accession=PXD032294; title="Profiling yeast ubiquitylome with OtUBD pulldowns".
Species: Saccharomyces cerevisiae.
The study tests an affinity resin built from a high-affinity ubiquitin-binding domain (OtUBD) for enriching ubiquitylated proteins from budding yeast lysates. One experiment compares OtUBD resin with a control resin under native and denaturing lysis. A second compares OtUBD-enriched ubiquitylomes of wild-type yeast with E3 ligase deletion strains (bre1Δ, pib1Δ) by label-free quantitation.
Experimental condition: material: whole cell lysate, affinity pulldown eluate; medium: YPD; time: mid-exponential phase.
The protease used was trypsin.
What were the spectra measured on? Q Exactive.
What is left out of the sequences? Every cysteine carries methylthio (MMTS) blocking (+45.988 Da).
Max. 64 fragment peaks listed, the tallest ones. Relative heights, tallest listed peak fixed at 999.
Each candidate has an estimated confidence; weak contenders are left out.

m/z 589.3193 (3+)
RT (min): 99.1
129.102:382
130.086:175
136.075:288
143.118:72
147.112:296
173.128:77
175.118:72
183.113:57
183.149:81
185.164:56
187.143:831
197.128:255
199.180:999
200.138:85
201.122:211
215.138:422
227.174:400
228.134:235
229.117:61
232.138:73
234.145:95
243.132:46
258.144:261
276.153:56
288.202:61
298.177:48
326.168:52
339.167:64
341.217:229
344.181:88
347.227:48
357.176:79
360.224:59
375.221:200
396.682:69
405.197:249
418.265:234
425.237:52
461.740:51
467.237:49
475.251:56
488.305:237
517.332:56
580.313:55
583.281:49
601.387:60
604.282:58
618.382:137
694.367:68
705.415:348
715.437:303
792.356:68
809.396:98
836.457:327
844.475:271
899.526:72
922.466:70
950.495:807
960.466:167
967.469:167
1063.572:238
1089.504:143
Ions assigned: 147.112 y1+ +K | 276.153 y2+ +E | 375.221 y3+ +V | 488.305 y4+ +I | 601.387 y5+ +I | 715.437 y6+ +N | 844.475 y7+ +E | 467.237 b4+ | 580.313 b5+ +L | 694.367 b6+ +N | 809.396 b7+ +D | 405.197 b7++ | 922.466 b8+ +L | 461.740 b8++ | 583.281 b10++ +EN | 129.102 y1-H2O+ | 130.086 y1-NH3+ | 258.144 y2-H2O+ | 339.167 b6-NH3++ | 792.356 b7-NH3+ | 396.682 b7-NH3++ | 341.217 internal NII | 357.176 internal LEN
ID: SKHNLNDLENIIVEK
How sure: 0.99
PTMs: none
Elemental formula: C76H128N22O26
Precursor mass error: -0.5 ppm
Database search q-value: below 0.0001
From protein: Vacuolar membrane protein PEP3 (PEP3, P27801)
Location: 876-890
Protein's organism: Saccharomyces cerevisiae
Neutral mass: 1764.936 Da